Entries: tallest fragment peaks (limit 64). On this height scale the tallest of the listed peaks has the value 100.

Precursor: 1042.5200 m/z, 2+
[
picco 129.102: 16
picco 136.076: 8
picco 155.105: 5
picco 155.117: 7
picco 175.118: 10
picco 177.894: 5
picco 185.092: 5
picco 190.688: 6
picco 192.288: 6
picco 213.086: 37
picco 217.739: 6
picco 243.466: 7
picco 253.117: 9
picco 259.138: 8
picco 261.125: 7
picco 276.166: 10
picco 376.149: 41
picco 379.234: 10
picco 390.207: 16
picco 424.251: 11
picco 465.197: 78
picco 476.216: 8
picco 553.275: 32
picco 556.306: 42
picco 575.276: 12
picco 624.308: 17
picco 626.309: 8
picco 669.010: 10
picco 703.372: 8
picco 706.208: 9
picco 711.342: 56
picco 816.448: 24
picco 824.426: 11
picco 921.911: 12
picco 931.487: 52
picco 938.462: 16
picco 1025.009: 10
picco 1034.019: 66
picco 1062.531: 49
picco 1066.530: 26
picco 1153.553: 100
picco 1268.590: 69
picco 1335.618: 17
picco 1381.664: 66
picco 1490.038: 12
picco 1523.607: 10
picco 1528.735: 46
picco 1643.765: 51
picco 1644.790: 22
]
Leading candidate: KLAQDFLDSQNLSAYNTR, probability 0.99
Modified residues: none
Monoisotopic mass: 2083.0334 Da
Error: -3.8 ppm
Share of listed intensity explained: 64%
From protein: Dipeptidyl peptidase 3 (DPP3, Q9NY33)
Residues: 182-199
Measured neutral mass: 2083.025 Da
Order not fixed by the main ion series: K1-Q4
Matched peaks:
mz,ion
136.076,imm Y
175.118,y1
259.138,y2-NH3
276.166,y2
390.207,y3
424.251,b4-NH3
553.275,y4
556.306,b5
624.308,y5
703.372,b6
711.342,y6
816.448,b7
824.426,y7
931.487,b8
938.462,y8
1034.019,p-NH3++
1066.530,y9
1153.553,y10
1268.590,y11
1381.664,y12
1528.735,y13
1643.765,y14

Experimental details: The sample material stems from Homo sapiens. Method used for fragmentation: HCD.